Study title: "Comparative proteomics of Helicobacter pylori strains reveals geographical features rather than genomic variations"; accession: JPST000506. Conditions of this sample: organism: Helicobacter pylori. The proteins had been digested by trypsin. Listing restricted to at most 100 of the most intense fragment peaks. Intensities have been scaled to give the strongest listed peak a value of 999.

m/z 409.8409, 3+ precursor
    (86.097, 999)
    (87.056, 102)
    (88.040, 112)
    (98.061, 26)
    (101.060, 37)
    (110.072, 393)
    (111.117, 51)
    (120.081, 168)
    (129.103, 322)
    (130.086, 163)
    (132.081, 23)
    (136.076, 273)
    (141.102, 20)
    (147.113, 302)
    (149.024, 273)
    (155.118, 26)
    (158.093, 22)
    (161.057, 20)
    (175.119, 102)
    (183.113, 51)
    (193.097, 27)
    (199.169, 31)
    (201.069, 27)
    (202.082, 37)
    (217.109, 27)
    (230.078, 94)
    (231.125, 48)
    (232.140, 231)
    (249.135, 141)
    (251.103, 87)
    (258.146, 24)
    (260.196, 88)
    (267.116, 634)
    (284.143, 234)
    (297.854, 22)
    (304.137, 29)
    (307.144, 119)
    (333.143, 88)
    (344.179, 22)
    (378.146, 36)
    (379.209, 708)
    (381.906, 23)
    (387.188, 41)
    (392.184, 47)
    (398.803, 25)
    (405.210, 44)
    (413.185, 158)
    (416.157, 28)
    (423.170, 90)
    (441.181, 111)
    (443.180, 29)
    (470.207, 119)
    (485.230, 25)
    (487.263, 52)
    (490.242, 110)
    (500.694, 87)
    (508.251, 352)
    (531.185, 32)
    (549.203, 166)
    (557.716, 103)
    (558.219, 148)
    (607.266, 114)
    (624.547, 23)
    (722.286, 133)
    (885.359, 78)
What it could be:
  INDYDHYC[Carbamidomethyl]K, probability 0.99
Elemental formula: C53H74N14O18S | Error: -1.4 ppm | Precursor neutral mass: 1226.501 Da | Order not fixed by the main ion series: none
Peak assignments: 147.113 [y1]; 307.144 [y2]; 470.207 [y3]; 607.266 [y4]; 304.137 [y4++]; 722.286 [y5]; 885.359 [y6]; 443.180 [y6++]; 500.694 [y7++]; 557.716 [y8++]; 129.103 [y1-H2O]; 130.086 [y1-NH3]; 549.203 [y8-NH3++]; 416.157 [int. YDH]; 531.185 [int. DYDH]; 86.097 [immonium L/I]; 87.056 [immonium N]; 88.040 [immonium D]; 110.072 [immonium H]; 136.076 [immonium Y]